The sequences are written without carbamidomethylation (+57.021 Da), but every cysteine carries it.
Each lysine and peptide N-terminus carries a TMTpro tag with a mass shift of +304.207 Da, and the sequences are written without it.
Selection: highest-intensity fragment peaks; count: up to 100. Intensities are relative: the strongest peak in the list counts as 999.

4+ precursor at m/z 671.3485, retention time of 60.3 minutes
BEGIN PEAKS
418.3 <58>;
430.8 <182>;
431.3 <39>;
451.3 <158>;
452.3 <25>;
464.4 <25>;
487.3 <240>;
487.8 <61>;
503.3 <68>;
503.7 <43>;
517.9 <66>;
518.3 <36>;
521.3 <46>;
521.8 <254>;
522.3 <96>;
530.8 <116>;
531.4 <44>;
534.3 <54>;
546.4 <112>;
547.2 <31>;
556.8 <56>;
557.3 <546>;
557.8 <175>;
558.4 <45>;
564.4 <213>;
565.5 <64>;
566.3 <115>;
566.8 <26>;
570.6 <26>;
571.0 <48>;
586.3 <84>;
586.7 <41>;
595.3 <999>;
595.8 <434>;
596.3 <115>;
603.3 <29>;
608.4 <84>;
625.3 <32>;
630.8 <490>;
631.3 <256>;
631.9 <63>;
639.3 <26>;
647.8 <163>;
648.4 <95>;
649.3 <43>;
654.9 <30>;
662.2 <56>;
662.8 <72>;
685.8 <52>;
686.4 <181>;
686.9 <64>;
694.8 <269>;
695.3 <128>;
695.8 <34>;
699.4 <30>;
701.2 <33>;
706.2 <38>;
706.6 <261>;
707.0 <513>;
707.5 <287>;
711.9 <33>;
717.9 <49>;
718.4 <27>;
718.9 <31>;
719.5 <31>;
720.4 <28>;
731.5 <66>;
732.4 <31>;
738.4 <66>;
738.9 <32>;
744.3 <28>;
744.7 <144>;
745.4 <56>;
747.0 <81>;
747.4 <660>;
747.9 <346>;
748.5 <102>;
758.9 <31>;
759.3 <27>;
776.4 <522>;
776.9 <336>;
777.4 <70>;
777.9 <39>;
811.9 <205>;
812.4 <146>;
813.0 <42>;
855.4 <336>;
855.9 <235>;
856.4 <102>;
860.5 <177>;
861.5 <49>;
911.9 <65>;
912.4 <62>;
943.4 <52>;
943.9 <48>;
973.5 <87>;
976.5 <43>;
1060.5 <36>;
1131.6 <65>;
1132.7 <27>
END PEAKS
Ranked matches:
1) IQGQELSAYQAPSPPAHSGFHR - almost certain, 99%
Chemical formula: C113[13C]7H181N33[15N]2O35; Calculated monoisotopic mass: 2681.3635 Da; Explained intensity: 33%; Backbone bonds with an ion: 10 of 21; Protein match: Phosphatidylethanolamine binding protein 4 (PEBP4, F6S0N0); Neutral mass: 2681.365 Da; Order taken from the database: G3-Q4, P12-R22
Fragment ions:
| m/z | ion |
|---|---|
| 595.3 | y11++ |
| 747.4 | b11++ |
| 776.4 | y14++ |
| 630.8 | y12++ |
| 855.4 | y16++ |
| 694.8 | y13++ |
| 811.9 | y15++ |
| 860.5 | b5 |
| 546.4 | b2 |
| 973.5 | b6 |
| 731.5 | b4 |
| 1131.6 | b8 |
| 418.3 | b1 |
| 861.5 | b5 isotope |
| 732.4 | b4 isotope |
| 1132.7 | b8 isotope |

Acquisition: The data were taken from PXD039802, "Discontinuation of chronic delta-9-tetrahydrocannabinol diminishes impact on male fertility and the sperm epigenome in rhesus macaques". The sample was sourced from Macaca mulatta. Proteins were cut into peptides with trypsin. Acquisition was done on Orbitrap Fusion. Low-resolution MS/MS; allow 0.5 m/z on fragment masses.